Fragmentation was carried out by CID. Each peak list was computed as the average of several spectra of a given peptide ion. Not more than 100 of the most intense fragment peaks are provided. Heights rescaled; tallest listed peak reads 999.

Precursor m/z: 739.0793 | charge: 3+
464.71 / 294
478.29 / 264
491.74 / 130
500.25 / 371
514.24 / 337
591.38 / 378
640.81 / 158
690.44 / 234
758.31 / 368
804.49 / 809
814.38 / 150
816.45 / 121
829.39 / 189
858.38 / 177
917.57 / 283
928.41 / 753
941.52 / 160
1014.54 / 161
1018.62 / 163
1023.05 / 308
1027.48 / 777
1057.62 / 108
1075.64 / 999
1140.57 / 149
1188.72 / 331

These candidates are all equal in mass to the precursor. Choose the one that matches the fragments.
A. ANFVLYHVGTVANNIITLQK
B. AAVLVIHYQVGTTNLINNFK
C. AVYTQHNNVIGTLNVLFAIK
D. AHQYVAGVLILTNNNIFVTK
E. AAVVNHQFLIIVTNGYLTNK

C, AVYTQHNNVIGTLNVLFAIK.

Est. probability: 0.99
Marked peaks:
y10	1075.64
y7	804.49
b9	1027.48
b8	928.41
y5	591.38
b9^2	514.24
y11	1188.72
y18^2	1023.05
b8^2	464.71
y8	917.57
y4	478.29
y6	690.44
y9	1018.62
y18-NH3^2	1014.54
y17^2	941.52
b12-H2O^2	640.81
b7	814.38
b10	1140.57
y10-H2O	1057.62